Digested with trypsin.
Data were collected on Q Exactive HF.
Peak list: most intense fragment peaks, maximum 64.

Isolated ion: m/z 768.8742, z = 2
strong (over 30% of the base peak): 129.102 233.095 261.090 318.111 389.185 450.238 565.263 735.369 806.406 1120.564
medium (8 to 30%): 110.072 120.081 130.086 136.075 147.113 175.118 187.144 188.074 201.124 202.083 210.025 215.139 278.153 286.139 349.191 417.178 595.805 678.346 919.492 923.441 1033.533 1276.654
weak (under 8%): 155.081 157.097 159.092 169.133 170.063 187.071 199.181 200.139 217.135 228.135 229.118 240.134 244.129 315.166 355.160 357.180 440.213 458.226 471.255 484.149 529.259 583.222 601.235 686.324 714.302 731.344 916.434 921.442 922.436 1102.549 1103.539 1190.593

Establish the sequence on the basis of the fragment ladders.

Charge 2+ and m/z 768.8742 put the neutral mass of the precursor at 1535.734 Da.

y-ion ladder, read starting at the C-terminus, from H2O plus a proton (19.018):
y1 147.113: +128.095 = K
y2 278.153: +131.040 = M
y3 349.191: +71.038 = A
y4 450.238: +101.047 = T
y5 565.263: +115.025 = D
y6 678.346: +113.083 = L/I
y7 735.369: +57.023 = G
y8 806.406: +71.037 = A
y9 919.492: +113.086 = L/I
y10 1033.533: +114.041 = N
y11 1120.564: +87.031 = S
y(n) 1276.654: +156.090 = a gap that could be R, or G + V
Final y -> MH+: 260.09 = a gap that could be E + M

Take a proton (1.007) as the start and read the b series from the N-terminus:
b2 261.090: +260.083 = a gap that could be E + M
b3 318.111: +57.021 = G
b4 417.178: +99.067 = V
b(n) 731.344: +314.166 = a gap that could be K + W

That gives <gap 260.083>GVSNLAGLDTAMK; these steps do not settle the rest. L stands for leucine or isoleucine, which have the same mass.

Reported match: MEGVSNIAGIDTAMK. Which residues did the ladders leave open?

The gap of 260.083 is ME, calculated 260.083.
Whole peptide: calculated 1535.732 Da, measured 1535.734.

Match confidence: firm
Ion assignments: 129.102 is y(1)-H2O; 130.086 is y(1)-NH3; 147.113 is y(1); 157.097 is GV internal; 187.071 is EG internal; 200.139 is NI-CO internal; 201.124 is ID-CO internal; 202.083 is SN internal; 228.135 is NI internal; 229.118 is ID internal; 233.095 is a(2); 244.129 is GVS internal; 261.090 is b(2); 278.153 is y(2); 286.139 is EGV internal; 315.166 is SNI internal; 318.111 is b(3); 349.191 is y(3); 389.185 is a(4); 417.178 is b(4); 450.238 is y(4); 565.263 is y(5); 678.346 is y(6); 731.344 is b(7); 735.369 is y(7); 806.406 is y(8); 919.492 is y(9); 1033.533 is y(10); 1102.549 is y(11)-H2O; 1103.539 is y(11)-NH3; 1120.564 is y(11); 1276.654 is y(13)